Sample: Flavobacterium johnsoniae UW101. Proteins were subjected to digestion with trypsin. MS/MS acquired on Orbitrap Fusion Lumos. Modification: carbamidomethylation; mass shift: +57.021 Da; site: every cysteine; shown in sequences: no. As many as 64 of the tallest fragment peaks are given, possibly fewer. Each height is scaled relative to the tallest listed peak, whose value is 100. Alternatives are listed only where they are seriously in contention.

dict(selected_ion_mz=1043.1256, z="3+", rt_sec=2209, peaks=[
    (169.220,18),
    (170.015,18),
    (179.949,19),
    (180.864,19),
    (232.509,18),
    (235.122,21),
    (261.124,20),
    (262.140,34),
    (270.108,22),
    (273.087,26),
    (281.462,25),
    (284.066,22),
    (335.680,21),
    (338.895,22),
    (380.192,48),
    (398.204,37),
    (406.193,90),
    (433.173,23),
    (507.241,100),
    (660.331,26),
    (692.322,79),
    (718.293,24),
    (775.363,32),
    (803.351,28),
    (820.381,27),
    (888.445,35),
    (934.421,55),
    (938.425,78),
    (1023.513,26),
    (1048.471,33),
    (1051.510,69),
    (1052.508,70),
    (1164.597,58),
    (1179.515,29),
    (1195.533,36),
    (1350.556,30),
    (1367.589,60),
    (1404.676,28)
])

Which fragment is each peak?
507.241,y5
406.193,y4
692.322,y7
938.425,b8
1052.508,b9 iso1
1051.510,b9
1367.589,y13
1164.597,b10
934.421,y9
398.204,int(PGDK)
1195.533,y11
262.140,y2
1048.471,y10
1350.556,y13-17
803.351,y8-17
820.381,y8
660.331,int(PGDKYV)
1023.513,a9
433.173,b4
270.108,int(PGD)
261.124,b2

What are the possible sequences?
YPGDKYVDIIGM[Oxidation]DNYGDFNNQGQTGSDK - 99%

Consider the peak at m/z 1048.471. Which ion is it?
Peak at m/z 1048.471, assigned y10: the last 10 residues (NNQGQTGSDK), charge 1+.

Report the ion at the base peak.
The m/z 507.241 peak is y5, meaning the last 5 residues (TGSDK), charge 1+.